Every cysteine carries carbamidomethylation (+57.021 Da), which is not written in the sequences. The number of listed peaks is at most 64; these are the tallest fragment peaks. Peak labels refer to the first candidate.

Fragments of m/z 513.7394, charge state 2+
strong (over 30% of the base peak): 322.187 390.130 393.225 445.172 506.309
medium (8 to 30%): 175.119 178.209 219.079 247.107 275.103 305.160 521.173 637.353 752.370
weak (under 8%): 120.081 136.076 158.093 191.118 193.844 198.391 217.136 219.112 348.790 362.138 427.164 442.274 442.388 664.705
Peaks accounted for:
F immonium	120.081
Y immonium	136.076
y1-NH3	158.093
y1	175.119
int AF-CO	191.118
int AF	219.112
a2	247.107
b2	275.103
y2-NH3	305.160
y2	322.187
a3	362.138
b3	390.130
y3	393.225
y4	506.309
b4	521.173
y5	637.353
y6	752.370
Ranking: {"[Gln->pyro-Glu]-QYDMLAFR": "confident, 99%"}
PTMs: cyclisation to pyroglutamate on the N-terminus; Formula: C47H67N11O13S; Calculated monoisotopic mass: 1025.4641 Da; Intensity explained: 85%; Bond coverage: 6 of 7; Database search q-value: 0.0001

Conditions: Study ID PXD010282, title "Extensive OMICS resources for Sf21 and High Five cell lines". Organisms in this study: Spodoptera frugiperda and Trichoplusia ni. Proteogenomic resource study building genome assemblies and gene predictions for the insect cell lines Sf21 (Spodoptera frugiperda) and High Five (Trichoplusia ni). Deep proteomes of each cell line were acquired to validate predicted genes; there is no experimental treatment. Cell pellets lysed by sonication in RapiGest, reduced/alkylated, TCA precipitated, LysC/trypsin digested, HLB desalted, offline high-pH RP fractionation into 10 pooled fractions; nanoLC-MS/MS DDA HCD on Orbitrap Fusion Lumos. Sample details: strain: High Five; material: cells; extract: tryptic peptides, high pH reversed-phase prefractionated; method: MaxQuant Andromeda peak list, HCD FTMS. Proteins were subjected to digestion with trypsin. Peaks come from MaxQuant's processed lists, in which most multiply charged fragments are given as 1+.